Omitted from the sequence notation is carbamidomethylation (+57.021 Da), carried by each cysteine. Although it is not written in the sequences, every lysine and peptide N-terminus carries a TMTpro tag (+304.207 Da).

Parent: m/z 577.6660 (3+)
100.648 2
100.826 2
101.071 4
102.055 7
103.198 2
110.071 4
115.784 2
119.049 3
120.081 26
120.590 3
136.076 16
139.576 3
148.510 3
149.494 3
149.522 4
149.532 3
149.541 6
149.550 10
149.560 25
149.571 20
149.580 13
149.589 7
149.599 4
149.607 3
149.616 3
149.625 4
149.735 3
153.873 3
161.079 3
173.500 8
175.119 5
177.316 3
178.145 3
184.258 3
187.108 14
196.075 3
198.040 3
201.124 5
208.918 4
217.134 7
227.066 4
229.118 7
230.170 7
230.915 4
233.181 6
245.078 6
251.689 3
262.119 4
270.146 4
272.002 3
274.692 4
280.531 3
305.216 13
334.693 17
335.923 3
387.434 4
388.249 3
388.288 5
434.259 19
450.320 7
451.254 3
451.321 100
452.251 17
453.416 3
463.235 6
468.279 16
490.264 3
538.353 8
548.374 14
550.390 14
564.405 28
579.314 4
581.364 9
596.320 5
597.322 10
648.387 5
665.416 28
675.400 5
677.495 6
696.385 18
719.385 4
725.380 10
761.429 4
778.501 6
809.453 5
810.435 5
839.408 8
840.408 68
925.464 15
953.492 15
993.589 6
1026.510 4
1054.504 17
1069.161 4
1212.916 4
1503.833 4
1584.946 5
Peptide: YLDNDELLK (very high)
Molecular formula: C66[13C]14H129N13[15N]4O24
Monoisotopic mass: 1729.9747 Da
Explained intensity: 30%
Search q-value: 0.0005
Protein match: E3 ubiquitin-protein ligase ZNF598 (Znf598, Q80YR4)
Residues: 194-202
Taxon: Mus musculus
Stretches of unproven order: none
Interpreted peaks: 451.321 y1 | 564.405 y2 | 677.495 y3 | 468.279 b1 | 581.364 b2 | 696.385 b3 | 810.435 b4 | 925.464 b5 | 1054.504 b6 | 1026.510 a6 | 102.055 Imm-E | 136.076 Imm-Y | 305.216 cleaved tag

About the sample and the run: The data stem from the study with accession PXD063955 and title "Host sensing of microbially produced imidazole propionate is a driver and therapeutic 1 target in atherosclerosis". The sample was obtained from Mus musculus. Protease for the digest: trypsin. The measurements used Orbitrap Fusion as the mass spectrometer and HCD for fragmentation.